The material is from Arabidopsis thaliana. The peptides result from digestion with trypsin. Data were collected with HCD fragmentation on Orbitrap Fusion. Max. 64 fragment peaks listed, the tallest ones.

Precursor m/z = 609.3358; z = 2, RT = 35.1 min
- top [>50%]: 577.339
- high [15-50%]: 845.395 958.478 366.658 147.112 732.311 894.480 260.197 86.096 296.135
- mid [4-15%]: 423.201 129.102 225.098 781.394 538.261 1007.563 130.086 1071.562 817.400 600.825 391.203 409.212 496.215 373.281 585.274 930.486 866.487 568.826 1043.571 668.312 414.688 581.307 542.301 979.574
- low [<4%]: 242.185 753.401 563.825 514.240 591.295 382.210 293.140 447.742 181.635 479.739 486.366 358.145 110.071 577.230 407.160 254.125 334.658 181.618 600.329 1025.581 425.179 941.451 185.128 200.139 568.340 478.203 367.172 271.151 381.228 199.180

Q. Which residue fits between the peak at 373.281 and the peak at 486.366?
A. The match is leucine or isoleucine (L/I): gap 113.085, residue mass 113.084.

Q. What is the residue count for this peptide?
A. Peptide length = 10 residues.

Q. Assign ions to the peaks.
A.
577.339	prec-CH4SO(2+)
845.395	b7
958.478	b8
366.658	b6(2+)
147.112	y1
732.311	b6
894.480	b8-CH4SO
260.197	y2
86.096	imm L/I
423.201	b7(2+)
129.102	y1-H2O
781.394	b7-CH4SO
1007.563	b9-CH4SO
130.086	y1-NH3
1071.562	b9
817.400	a7
600.825	prec-NH3(2+)
373.281	y3
585.274	b5
930.486	a8
1043.571	a9
668.312	b6-CH4SO
414.688	b7-NH3(2+)
242.185	y2-H2O
514.240	b4
293.140	b5(2+)
479.739	b8(2+)
486.366	y4
358.145	b6-NH3(2+)
254.125	b2-NH3
600.329	prec-H2O(2+)
941.451	b8-NH3
271.151	b2

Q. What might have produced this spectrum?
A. {"NRNEAM(+15.99)LLLK": "confident, 99%"}

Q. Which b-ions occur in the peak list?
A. b2, b4, b5, b6, b7, b8 and b9.

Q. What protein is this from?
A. Protein RETICULATA-RELATED 4, chloroplastic (RER4, Q94CJ5), residues 101 to 110 (other genes whose proteins hold it: 1).

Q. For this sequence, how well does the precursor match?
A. Theoretical m/z 609.3372; mass error -2.3 ppm.